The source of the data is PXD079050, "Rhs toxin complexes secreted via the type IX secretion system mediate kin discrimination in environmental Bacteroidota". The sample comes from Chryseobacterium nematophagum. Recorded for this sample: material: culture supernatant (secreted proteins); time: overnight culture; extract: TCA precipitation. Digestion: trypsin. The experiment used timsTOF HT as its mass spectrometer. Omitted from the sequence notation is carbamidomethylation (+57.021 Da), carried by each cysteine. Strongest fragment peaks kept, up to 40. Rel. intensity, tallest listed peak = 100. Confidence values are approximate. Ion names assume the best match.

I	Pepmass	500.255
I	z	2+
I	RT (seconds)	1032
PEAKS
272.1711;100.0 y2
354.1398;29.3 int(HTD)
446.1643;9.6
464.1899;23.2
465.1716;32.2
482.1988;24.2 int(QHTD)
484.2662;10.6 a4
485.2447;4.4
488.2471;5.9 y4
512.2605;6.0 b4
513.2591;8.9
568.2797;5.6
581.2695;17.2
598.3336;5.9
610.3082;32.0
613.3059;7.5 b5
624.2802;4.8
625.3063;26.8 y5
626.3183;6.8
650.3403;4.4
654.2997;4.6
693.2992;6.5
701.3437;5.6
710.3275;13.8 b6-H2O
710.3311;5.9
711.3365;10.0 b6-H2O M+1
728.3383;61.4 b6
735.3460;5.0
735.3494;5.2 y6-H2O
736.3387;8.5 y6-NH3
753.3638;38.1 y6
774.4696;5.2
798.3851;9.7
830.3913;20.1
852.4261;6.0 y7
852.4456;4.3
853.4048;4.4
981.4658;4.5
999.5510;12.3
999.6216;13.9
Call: FVQHTDPR
Confidence: 0.99
Explained intensity: 58%
Bond coverage: 6 of 7
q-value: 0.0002
Observed mass: 998.495 Da
Residues the ladder does not order: P7-R8